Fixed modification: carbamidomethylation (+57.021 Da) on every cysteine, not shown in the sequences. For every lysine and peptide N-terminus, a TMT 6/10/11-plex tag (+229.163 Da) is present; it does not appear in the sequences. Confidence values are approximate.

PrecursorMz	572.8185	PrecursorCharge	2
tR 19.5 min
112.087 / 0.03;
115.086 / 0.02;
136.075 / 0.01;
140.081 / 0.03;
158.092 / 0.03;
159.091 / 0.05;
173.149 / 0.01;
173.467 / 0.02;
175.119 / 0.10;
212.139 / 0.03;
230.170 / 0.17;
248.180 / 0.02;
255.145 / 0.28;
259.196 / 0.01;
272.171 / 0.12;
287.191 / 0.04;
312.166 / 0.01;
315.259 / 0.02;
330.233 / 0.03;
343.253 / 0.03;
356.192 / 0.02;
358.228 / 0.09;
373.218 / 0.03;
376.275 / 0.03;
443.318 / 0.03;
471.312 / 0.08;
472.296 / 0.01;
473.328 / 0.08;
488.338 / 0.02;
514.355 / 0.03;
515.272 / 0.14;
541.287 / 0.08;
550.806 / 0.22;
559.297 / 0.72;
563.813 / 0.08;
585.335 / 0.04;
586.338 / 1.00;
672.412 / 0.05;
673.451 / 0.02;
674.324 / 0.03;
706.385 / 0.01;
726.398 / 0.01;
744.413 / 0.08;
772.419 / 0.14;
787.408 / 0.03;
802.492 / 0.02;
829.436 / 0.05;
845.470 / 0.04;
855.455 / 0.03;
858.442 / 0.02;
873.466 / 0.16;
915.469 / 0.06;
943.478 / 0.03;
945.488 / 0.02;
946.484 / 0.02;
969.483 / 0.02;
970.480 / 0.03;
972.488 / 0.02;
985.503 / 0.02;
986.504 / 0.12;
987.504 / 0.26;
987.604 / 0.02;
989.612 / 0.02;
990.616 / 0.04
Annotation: y1 +R at 175.12; y2 +P at 272.17; y3 +T at 373.22; y4 +W at 559.30; y5 +D at 674.32; y6 +I at 787.41; y7 +A at 858.44; b1 +G at 287.19; b2 +A at 358.23; b3 +I at 471.31; b4 +D at 586.34; b5 +W at 772.42; b6 +T at 873.47; y1-NH3 at 158.09; y2-NH3 at 255.15; y3-NH3 at 356.19; y4-H2O at 541.29; b6-H2O at 855.46; a1 at 259.20; a2 at 330.23; a3 at 443.32; a6 at 845.47; p-H2O++ at 563.81; imm. R-NH3 at 112.09; imm. W at 159.09; intact tag at 230.17
First choice: GAIDWTPR [near certain, 99%]
Chemical formula: C49[13C]4H82N13[15N]O14
Calculated mass: 1143.6239 Da
Mass error: -1.3 ppm
Bonds covered: 7 of 7
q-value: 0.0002
Protein: Ketol-acid reductoisomerase, mitochondrial (CTHT_0051680, G0SDG3)
Residues: 332-339
Taxon: Chaetomium thermophilum
Residues the ladder does not order: none

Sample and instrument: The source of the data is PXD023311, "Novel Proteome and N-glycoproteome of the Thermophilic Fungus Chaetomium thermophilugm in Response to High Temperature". The analysed material came from Thermochaetoides thermophila. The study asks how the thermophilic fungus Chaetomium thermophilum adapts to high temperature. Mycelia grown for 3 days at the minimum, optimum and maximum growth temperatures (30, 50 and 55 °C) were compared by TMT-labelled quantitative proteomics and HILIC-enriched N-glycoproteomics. Experimental condition: strain: CGMCC 3.17990; material: mycelium; medium: CCM medium; time: 3 days growth; temperature: 30, 50 and 55 °C mixed in one TMT set; fraction: 9. Digestion enzyme: trypsin. The fragmentation method was HCD, and the measurements were made on Q Exactive Plus.